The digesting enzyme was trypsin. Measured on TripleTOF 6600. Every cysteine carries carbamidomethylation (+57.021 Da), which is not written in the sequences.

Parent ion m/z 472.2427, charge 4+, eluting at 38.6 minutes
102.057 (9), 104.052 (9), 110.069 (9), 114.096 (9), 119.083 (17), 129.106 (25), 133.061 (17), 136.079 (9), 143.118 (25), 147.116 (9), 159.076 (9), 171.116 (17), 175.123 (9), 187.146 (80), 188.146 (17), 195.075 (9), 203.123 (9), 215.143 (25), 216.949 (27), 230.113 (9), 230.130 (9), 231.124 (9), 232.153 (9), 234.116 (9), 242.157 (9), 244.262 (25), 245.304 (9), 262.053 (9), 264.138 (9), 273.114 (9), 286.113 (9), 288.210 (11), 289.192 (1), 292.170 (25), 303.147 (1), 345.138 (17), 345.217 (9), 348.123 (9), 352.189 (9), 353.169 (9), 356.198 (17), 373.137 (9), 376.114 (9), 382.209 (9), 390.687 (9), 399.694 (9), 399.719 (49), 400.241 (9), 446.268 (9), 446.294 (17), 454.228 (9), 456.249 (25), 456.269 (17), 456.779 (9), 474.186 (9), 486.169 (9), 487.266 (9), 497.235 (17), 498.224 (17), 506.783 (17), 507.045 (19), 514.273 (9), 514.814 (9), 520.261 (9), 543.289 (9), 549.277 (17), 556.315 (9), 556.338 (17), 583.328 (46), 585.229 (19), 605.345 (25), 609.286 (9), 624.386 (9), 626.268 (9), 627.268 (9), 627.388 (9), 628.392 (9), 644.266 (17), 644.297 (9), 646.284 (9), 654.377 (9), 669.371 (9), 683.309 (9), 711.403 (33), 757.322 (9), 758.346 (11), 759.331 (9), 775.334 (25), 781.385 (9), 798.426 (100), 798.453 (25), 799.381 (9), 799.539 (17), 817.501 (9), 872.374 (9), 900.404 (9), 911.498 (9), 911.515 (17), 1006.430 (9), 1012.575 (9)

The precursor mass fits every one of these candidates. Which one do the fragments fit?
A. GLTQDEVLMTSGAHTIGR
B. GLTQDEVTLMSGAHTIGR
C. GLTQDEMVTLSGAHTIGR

Candidate C, GLTQDEMVTLSGAHTIGR. Matched fragment ions of the b and y series: 12 for A, 12 for B and 18 for C.

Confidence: very strong
Assignments:
175.123 → y1
345.217 → y3
446.268 → y4
583.328 → y5
292.170 → y5++
654.377 → y6
711.403 → y7
356.198 → y7++
798.426 → y8
399.719 → y8++
911.498 → y9
456.249 → y9++
1012.575 → y10
506.783 → y10++
556.315 → y11++
171.116 → b2
644.297 → b6
775.334 → b7
781.385 → y8-NH3
799.381 → y15-NH3++
382.209 → b4-H2O
497.235 → b5-H2O
498.224 → b5-NH3
626.268 → b6-H2O
627.268 → b6-NH3
757.322 → b7-H2O
143.118 → a2
345.138 → int(TQD)
373.137 → int(QDE)
376.114 → int(DEM)
474.186 → int(TQDE)
102.057 → immonium E
104.052 → immonium M
110.069 → immonium H